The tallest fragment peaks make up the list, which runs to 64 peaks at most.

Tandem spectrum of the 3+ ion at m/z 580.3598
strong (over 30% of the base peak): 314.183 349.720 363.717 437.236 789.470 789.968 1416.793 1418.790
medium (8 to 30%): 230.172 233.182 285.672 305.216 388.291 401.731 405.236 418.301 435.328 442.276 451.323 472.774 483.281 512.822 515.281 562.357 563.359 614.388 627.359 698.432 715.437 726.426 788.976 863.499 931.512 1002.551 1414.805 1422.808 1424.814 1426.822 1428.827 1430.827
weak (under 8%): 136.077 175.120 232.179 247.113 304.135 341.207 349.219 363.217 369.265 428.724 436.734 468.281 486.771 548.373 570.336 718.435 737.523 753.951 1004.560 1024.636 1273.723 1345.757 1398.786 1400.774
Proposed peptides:
  [TMTpro]-K[TMTpro]ATDTYK[TMTpro] - probable, 90%
Mods: a TMTpro tag on the N-terminus, a TMTpro tag on K1 and a TMTpro tag on K7
Molecular formula: C60[13C]21H134N12[15N]6O22
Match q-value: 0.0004
From protein: F-BAR domain only protein 2 (Fcho2, Q3UQN2)
Protein positions: 172-178
Measured neutral mass: 1738.058 Da
Explained peaks:
m/z 451.323: y1
m/z 614.388: y2
m/z 715.437: y3
m/z 931.512: y5
m/z 1002.551: y6
m/z 737.523: b1
m/z 369.265: b1++
m/z 1024.636: b4
m/z 512.822: b4++
m/z 349.219: y3-H2O++
m/z 136.077: imm(Y)
m/z 305.216: tag ion

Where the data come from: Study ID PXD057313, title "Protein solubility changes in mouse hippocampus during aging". organism=Mus musculus. Experimental condition: run type: fraction series; material: hippocampus; fraction: 7. The protein sample was treated with trypsin for digestion. Instrument used: Orbitrap Exploris 480. Fragmentation used: HCD.